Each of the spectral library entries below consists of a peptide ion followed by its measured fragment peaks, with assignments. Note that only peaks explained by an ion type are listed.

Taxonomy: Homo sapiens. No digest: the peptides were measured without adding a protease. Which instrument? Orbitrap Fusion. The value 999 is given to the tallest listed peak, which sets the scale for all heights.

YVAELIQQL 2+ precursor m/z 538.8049
	84.044; 327 [immonium E-H2O]
	86.096; 999 [immonium L/I]
	101.071; 315 [immonium Q]
	102.055; 53 [immonium E]
	132.102; 598 [y1]
	136.076; 465 [immonium Y]
	171.113; 38 [internal VA]
	199.181; 54 [internal LI-CO]
	201.088; 178 [internal AE]
	227.176; 33 [internal LI]
	235.145; 416 [a2]
	242.150; 313 [y2-H2O]
	243.135; 350 [y2-NH3]
	257.125; 101 [internal QQ]
	260.161; 299 [y2]
	263.140; 336 [b2]
	300.156; 78 [internal VAE]
	314.172; 250 [internal AEL]
	334.177; 158 [b3]
	356.218; 48 [internal ELI]
	370.209; 193 [y3-H2O]
	371.193; 244 [y3-NH3]
	388.220; 324 [y3]
	413.240; 58 [internal VAEL]
	427.255; 64 [internal AELI]
	435.223; 41 [a4]
	463.220; 283 [b4]
	484.278; 67 [y4-NH3]
	501.304; 103 [y4]
	529.799; 57 [parent-H2O++]
	530.292; 150 [parent-NH3++]
	548.308; 103 [a5]
	576.303; 559 [b5]
	597.368; 32 [y5-NH3]
	614.387; 74 [y5]
	661.392; 64 [a6]
	689.386; 685 [b6]
	743.434; 35 [y6]
	789.451; 34 [a7]
	797.444; 33 [y7-NH3]
	814.467; 171 [y7]
	817.446; 671 [b7]
	928.479; 95 [b8-NH3]
	945.504; 590 [b8]
Reliability: 99%

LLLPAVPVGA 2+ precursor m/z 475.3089
	86.096; 223 [immonium L/I]
	129.065; 22 [y2-H2O]
	141.102; 40 [internal PA-CO]
	147.076; 447 [y2]
	157.096; 15 [internal VG]
	169.097; 204 [internal PA]
	169.133; 250 [internal VP-CO]
	197.128; 231 [internal VP]
	199.181; 219 [a2]
	211.144; 44 [internal LP]
	227.175; 348 [b2]
	246.145; 40 [y3]
	254.150; 69 [internal PVG]
	268.165; 263 [internal PAV]
	282.181; 68 [internal LPA]
	324.227; 17 [internal LLP]
	325.186; 12 [y4-H2O]
	340.259; 126 [b3]
	343.197; 934 [y4]
	365.218; 42 [internal PAVP]
	381.250; 214 [internal LPAV]
	395.265; 23 [internal LLPA]
	437.314; 28 [b4]
	442.266; 54 [y5]
	464.286; 82 [internal PAVPV]
	480.355; 13 [a5]
	508.349; 120 [b5]
	521.309; 30 [internal PAVPVG]
	579.423; 103 [a6]
	607.418; 999 [b6]
	610.355; 320 [y7]
	704.470; 283 [b7]
	723.439; 87 [y8]
	803.538; 473 [b8]
	860.557; 148 [b9]
	949.610; 40 [parent]
Reliability: 99%

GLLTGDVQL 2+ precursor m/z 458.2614
	84.044; 260 [immonium Q-NH3]
	86.096; 999 [immonium L/I]
	101.071; 127 [immonium Q]
	131.082; 14 [internal TG-CO]
	132.101; 445 [y1]
	141.065; 15 [internal TG-H2O]
	143.118; 423 [a2]
	159.076; 27 [internal TG]
	171.113; 228 [b2]
	187.108; 37 [internal DV-CO]
	187.144; 29 [internal LT-CO]
	197.128; 118 [internal LT-H2O]
	215.103; 18 [internal DV]
	215.139; 69 [internal LT]
	228.134; 55 [internal VQ]
	242.150; 147 [y2-H2O]
	243.134; 213 [y2-NH3]
	254.150; 21 [internal LTG-H2O]
	256.093; 25 [internal TGD-H2O]
	260.161; 107 [y2]
	272.124; 45 [internal GDV]
	272.161; 24 [internal LTG]
	274.104; 236 [internal TGD]
	284.197; 160 [b3]
	342.203; 22 [y3-NH3]
	359.229; 36 [y3]
	367.234; 24 [b4-H2O]
	373.172; 61 [internal TGDV]
	385.245; 145 [b4]
	387.187; 110 [internal LTGD]
	400.184; 39 [internal GDVQ]
	424.255; 16 [b5-H2O]
	442.266; 14 [b5]
	514.251; 21 [y5-NH3]
	531.279; 65 [y5]
	539.283; 91 [b6-H2O]
	557.294; 135 [b6]
	614.315; 89 [y6-H2O]
	628.368; 42 [a7]
	632.326; 262 [y6]
	638.352; 154 [b7-H2O]
	656.362; 259 [b7]
	727.406; 12 [y7-H2O]
	745.410; 264 [y7]
	756.428; 16 [a8]
	766.409; 142 [b8-H2O]
	784.420; 465 [b8]
	915.516; 113 [parent]
Reliability: 99%

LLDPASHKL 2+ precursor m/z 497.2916
	84.081; 21 [immonium K-NH3]
	86.097; 174 [immonium L/I]
	110.071; 37 [immonium H]
	199.181; 88 [a2]
	227.176; 31 [b2]
	260.198; 16 [y2]
	342.203; 30 [b3]
	393.189; 18 [internal PASH]
	397.257; 11 [y3]
	484.290; 10 [y4]
	521.285; 37 [internal PASHK]
	555.326; 16 [y5]
	652.379; 174 [y6]
	749.396; 10 [y7-H2O]
	767.405; 125 [y7]
	880.488; 29 [y8]
	993.574; 999 [parent]
Reliability: 99%

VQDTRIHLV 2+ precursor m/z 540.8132
	86.096; 37 [immonium L/I]
	110.071; 32 [immonium H]
	231.171; 10 [y2]
	600.313; 21 [b5]
	713.395; 23 [b6]
	738.463; 28 [y6]
	822.461; 60 [a7]
	850.455; 100 [b7]
	853.490; 72 [y7]
	963.538; 50 [b8]
	981.549; 48 [y8]
	1080.620; 999 [parent]
Reliability: 99%